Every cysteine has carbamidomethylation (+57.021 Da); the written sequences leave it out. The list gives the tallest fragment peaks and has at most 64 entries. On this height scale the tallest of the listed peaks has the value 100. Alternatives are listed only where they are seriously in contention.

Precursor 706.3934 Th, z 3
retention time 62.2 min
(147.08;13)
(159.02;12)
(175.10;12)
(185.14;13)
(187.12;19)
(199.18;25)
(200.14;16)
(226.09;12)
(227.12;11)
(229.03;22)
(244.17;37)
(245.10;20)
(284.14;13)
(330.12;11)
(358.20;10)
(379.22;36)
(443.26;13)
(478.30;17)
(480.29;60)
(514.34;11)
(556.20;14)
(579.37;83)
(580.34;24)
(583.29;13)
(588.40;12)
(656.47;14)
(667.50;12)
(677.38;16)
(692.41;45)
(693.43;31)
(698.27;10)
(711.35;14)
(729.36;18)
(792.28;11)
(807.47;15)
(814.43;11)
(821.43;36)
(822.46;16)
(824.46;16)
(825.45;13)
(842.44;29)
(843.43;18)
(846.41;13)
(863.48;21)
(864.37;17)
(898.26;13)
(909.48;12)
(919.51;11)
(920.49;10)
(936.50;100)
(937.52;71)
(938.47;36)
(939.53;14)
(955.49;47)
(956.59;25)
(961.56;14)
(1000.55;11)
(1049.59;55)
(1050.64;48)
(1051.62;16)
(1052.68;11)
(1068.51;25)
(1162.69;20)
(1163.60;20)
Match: IATQNNSLLILDEIVTGFR, probability 0.99
Calculated mass: 2116.1528 Da
Share of listed intensity explained: 55%
Bonds covered: 12 of 18
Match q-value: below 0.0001
Protein's organism: Nitrosopumilus maritimus
Precursor neutral mass: 2116.158 Da
Stretches of unproven order: I1-A2, T3-S7, G17-F18
Peaks accounted for:
(147.08;13) <?>
(159.02;12) <?>
(175.10;12) <y1>
(185.14;13) <b2>
(187.12;19) <?>
(199.18;25) <?>
(200.14;16) <?>
(226.09;12) <?>
(227.12;11) <?>
(229.03;22) <?>
(244.17;37) <?>
(245.10;20) <?>
(284.14;13) <?>
(330.12;11) <?>
(358.20;10) <?>
(379.22;36) <y3>
(443.26;13) <?>
(478.30;17) <b9 2+>
(480.29;60) <y4>
(514.34;11) <?>
(556.20;14) <?>
(579.37;83) <y5>
(580.34;24) <y5 iso1>
(583.29;13) <?>
(588.40;12) <?>
(656.47;14) <?>
(667.50;12) <?>
(677.38;16) <?>
(692.41;45) <y6>
(693.43;31) <?>
(698.27;10) <?>
(711.35;14) <b7-H2O>
(729.36;18) <b7>
(792.28;11) <?>
(807.47;15) <?>
(814.43;11) <a8>
(821.43;36) <y7>
(822.46;16) <y7 iso1>
(824.46;16) <b8-H2O>
(825.45;13) <?>
(842.44;29) <b8>
(843.43;18) <b8 iso1>
(846.41;13) <?>
(863.48;21) <?>
(864.37;17) <?>
(898.26;13) <?>
(909.48;12) <?>
(919.51;11) <y8-NH3>
(920.49;10) <?>
(936.50;100) <y8>
(937.52;71) <y8 iso1>
(938.47;36) <?>
(939.53;14) <?>
(955.49;47) <b9>
(956.59;25) <b9 iso1>
(961.56;14) <?>
(1000.55;11) <?>
(1049.59;55) <y9>
(1050.64;48) <?>
(1051.62;16) <?>
(1052.68;11) <?>
(1068.51;25) <b10>
(1162.69;20) <y10>
(1163.60;20) <?>

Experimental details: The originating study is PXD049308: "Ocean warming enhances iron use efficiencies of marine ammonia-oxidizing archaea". Origin (species): Nitrosopumilus maritimus SCM1. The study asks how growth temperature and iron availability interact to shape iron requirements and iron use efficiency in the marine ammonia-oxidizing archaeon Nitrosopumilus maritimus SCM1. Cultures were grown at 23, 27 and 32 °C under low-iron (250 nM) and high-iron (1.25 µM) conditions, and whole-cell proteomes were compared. Sample conditions: strain: SCM1; material: whole cells; medium: trace metal clean medium with 1 mM ammonia. Enzyme: trypsin. Tandem mass spectra were obtained on Orbitrap Fusion. The fragment scans are low resolution (about ±0.5 m/z).